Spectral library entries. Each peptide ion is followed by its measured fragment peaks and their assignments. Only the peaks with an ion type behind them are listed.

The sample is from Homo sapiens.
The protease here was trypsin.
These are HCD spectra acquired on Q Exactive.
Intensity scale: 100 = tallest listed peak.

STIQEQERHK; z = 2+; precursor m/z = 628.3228
BEGIN PEAKS
ion 101.071: 8 [Q immonium]
ion 110.071: 46 [H immonium]
ion 129.102: 84 [y1-H2O]
ion 130.086: 18 [y1-NH3]
ion 147.112: 33 [y1]
ion 161.092: 17 [a2]
ion 171.076: 10 [b2-H2O]
ion 189.087: 37 [b2]
ion 242.149: 17 [internal IQ]
ion 258.107: 7 [internal QE]
ion 266.161: 6 [y2-H2O]
ion 284.159: 22 [b3-H2O]
ion 440.272: 17 [y3]
ion 468.735: 21 [y7-H2O^2]
ion 469.228: 25 [y7-NH3^2]
ion 477.740: 21 [y7^2]
ion 525.278: 9 [y8-H2O^2]
ion 534.282: 48 [y8^2]
ion 543.250: 7 [internal EQER]
ion 569.313: 24 [y4]
ion 619.316: 38 [precursor-H2O^2]
ion 697.373: 36 [y5]
ion 808.401: 7 [y6-H2O]
ion 826.416: 64 [y6]
ion 936.460: 16 [y7-H2O]
ion 937.448: 35 [y7-NH3]
ion 954.472: 100 [y7]
ion 972.471: 22 [b8]
ion 1067.557: 30 [y8]
ion 1109.522: 6 [b9]
END PEAKS
ID confidence: very strong